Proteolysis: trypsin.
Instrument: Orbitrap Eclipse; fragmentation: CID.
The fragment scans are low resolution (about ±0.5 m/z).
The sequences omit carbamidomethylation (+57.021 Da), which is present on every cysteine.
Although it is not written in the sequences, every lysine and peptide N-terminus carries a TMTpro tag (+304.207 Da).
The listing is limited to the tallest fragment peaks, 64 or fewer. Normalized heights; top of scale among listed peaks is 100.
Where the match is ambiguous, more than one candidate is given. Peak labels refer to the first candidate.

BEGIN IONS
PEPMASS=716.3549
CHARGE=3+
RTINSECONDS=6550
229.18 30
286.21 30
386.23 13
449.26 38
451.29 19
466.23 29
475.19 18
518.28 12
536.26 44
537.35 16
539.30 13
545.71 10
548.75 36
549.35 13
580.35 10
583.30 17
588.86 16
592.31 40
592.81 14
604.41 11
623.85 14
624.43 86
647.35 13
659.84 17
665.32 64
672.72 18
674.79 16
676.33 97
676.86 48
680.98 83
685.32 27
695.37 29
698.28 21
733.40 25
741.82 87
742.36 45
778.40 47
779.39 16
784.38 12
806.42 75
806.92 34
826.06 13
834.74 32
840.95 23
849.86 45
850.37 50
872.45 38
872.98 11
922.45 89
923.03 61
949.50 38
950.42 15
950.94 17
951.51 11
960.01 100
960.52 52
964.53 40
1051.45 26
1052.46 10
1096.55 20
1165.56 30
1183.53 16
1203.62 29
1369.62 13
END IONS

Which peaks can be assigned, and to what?
y2: 229.18
y3: 286.21
y4: 449.26
y5-H2O: 518.28
y5: 536.26
y5 isotope: 537.35
b8-H2O++: 583.30
b8++: 592.31
b3: 604.41
y6-H2O: 647.35
y6: 665.32
b9-H2O++: 676.33
b9++: 685.32
b4: 733.40
b10++: 741.82
y7: 778.40
y7 isotope: 779.39
b11++: 806.42
b12-H2O++: 840.95
b12++: 850.37
b13-H2O++: 922.45
b6: 949.50
b6 isotope: 950.42
b14-H2O++: 950.94
b14++: 960.01
y8: 964.53
y9: 1051.45
y9 isotope: 1052.46
b7: 1096.55
b8-H2O: 1165.56
b8: 1183.53
b9: 1369.62

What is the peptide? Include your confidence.
#1 LDAESEFSWLESYGPL, probability 99%

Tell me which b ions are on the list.
b3, b4, b6, b7, b8, b9, b10, b11, b12 and b14.

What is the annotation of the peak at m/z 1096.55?
That peak, m/z 1096.55, is b7: the first 7 residues (LDAESEF), charge 1+.